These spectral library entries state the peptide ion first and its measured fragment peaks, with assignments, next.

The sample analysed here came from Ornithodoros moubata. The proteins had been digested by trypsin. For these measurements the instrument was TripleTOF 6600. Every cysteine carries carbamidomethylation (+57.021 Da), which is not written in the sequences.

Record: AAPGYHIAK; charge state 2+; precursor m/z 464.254
110.072 3 imm(H)
115.085 7 a2
120.080 2
129.103 4 y1-H2O
130.092 2
136.076 3 imm(Y)
143.081 6 b2
147.113 3 y1
155.080 1 int(PG)
175.112 2
187.132 1
216.113 1
218.147 3 y2
233.057 1
331.231 1 y3
375.236 1
384.716 1
392.011 2
395.176 1
424.719 1
427.215 1
428.739 3 y8++
429.269 1
435.186 2
455.205 7 int(PGYH)
455.728 1
468.292 3 y4
508.243 2
540.296 2
568.282 5
588.305 2
610.293 1
611.326 1
621.318 1
631.355 3 y5
636.311 1
637.290 2
639.328 4 int(PGYHIA)
640.303 1
657.338 1
670.384 1
688.378 10 y6
737.334 1
753.395 1
772.446 1
782.355 1
785.434 100 y7
927.490 11
1176.614 2
Probability correct: 99%

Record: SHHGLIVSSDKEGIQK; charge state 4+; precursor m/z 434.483
110.071 20 imm(H)
129.101 69 y1-H2O
130.087 13 y1-NH3
136.074 13
143.117 17
147.074 15
147.112 22 y1
159.104 17
173.128 14
175.072 14
201.122 18
223.107 59
240.134 19
251.103 15
252.637 20
255.639 10
258.143 15 y2-NH3
266.159 15
284.171 31
298.138 15
308.144 23
309.179 12
323.175 10 b6++
360.141 12
362.155 11 b3
384.183 10
402.195 22
412.211 12
419.177 29 b4
426.232 12
445.267 20
448.214 27
452.737 22 y8++
487.252 13 y9-H2O++
496.256 85 y9++
499.241 9
504.265 23 a5
510.265 98
514.253 12 b5-H2O
515.286 12
532.261 67 b5
545.792 49 y10++
556.300 11 y5-H2O
574.318 22 y5
602.327 11 y11++
617.825 17
618.318 100
623.315 11
645.342 60 b6
667.333 16
680.369 14
702.413 10 y6
709.350 17
717.343 11
809.416 17
817.442 13 y7
845.412 13
904.476 17 y8
906.465 85
991.504 29 y9
1128.589 13
1163.610 10
1331.692 34
1331.698 14
Probability correct: 99%

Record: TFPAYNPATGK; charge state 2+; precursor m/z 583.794
120.082 5 imm(F)
129.099 4
130.084 2 y1-NH3
136.077 2 imm(Y)
141.104 5 int(PA-CO)
169.098 8 int(PA)
177.109 2
200.140 3
204.133 3 y2
219.157 2
221.128 35 a2
227.164 2
228.133 2 y5-H2O++
230.084 2
233.165 2
249.124 6 b2
257.153 1
283.141 1 int(NPA)
285.152 1 y6-H2O++
305.182 2 y3
332.167 2
344.157 1
354.138 2
422.194 1
442.201 2
446.201 2 int(PAYN)
472.272 2
473.270 7 y5
490.241 2
505.198 2
531.775 2
548.235 2
574.754 2
575.302 2
587.319 5 y6
597.265 2
614.292 2 int(PAYNPA)
645.329 2
671.347 2
733.323 1
750.374 16 y7
821.414 11 y8
825.369 1
900.460 1 y9-H2O
901.476 2
906.410 2
918.472 100 y9
963.446 1 b9
1165.585 4
1502.684 1
Probability correct: 99%

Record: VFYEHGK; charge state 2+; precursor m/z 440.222
110.071 2 imm(H)
120.080 22 imm(F)
136.076 3 imm(Y)
195.087 1 int(HG)
204.135 3 y2
219.150 44 a2
247.146 18 b2
267.110 1 int(EH)
283.145 2
317.154 2 y5++
323.183 1 y3-H2O
341.194 13 y3
410.207 1 b3
430.174 5 int(YEH)
452.225 3 y4-H2O
470.235 8 y4
487.191 2 int(YEHG)
505.207 2
549.249 1
577.240 2 int(FYEH)
598.268 1
615.287 5 y5-H2O
631.321 1
633.299 100 y5
751.348 2
762.358 4 y6-H2O
780.367 62 y6
780.370 11
861.426 1
879.437 35 precursor
Probability correct: 99%

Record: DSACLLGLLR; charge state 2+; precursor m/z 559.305
120.078 15
130.067 13
133.044 25 imm(C(cam))
136.077 25
173.130 10
175.069 14 a2
175.118 12 y1
185.058 10 b2-H2O
201.127 10
203.068 10 b2
207.116 10
228.111 10
230.113 10
232.073 15
256.099 23
274.116 13
276.161 10
291.136 20
343.126 12
345.169 10
357.189 10
358.208 10
406.138 10
416.126 10 b4-H2O
456.216 12
458.311 100 y4
502.197 12
504.286 10
541.287 10
547.218 20 b5
571.391 68 y5
629.399 10
684.476 59 y6
699.337 10
722.335 10
738.904 8
755.330 7
787.409 17
796.343 5
808.291 7
827.299 7
844.512 83 y7
860.358 9
915.552 15 y8
916.550 20
936.510 5
966.517 5
971.357 5
991.500 5
1017.425 2
1017.542 2
1057.561 7
1061.530 5
1078.557 5
1122.560 5
1186.466 2
1186.650 2
1241.607 5
1439.684 2
1445.755 2
1452.653 2
1489.717 2
1494.693 2
1605.624 8
Probability correct: 99%

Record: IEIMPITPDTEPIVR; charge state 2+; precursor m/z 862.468
120.080 33
136.075 16
143.080 7
147.115 7
159.093 6
173.109 7
175.113 8
183.133 10
197.125 7
200.124 6
204.086 10
211.143 8
229.122 8
243.135 41 b2
249.164 8
258.150 10
276.171 8
295.137 7
300.182 8
312.181 15
341.179 10
348.160 7
353.215 7
356.218 49 b3
357.205 15
374.176 8 int(EIM)
400.193 6
402.190 6
403.221 7
443.229 8
453.266 7
459.266 7
472.281 8
554.300 6
583.292 7
587.283 7
606.310 8
619.341 21 y11++
658.337 6
671.343 16
697.328 6
706.340 6
714.422 8 y6
781.339 14
846.401 6
883.417 6
895.421 6
905.450 23
926.497 40 y8
941.957 6
1007.461 10
1024.479 6
1027.539 26 y9
1039.613 5
1140.622 10 y10
1146.493 7
1147.585 8
1219.613 8
1220.554 7
1237.678 100 y11
1290.589 10
1315.658 13
1368.744 15 y12
1723.884 10
Probability correct: 99%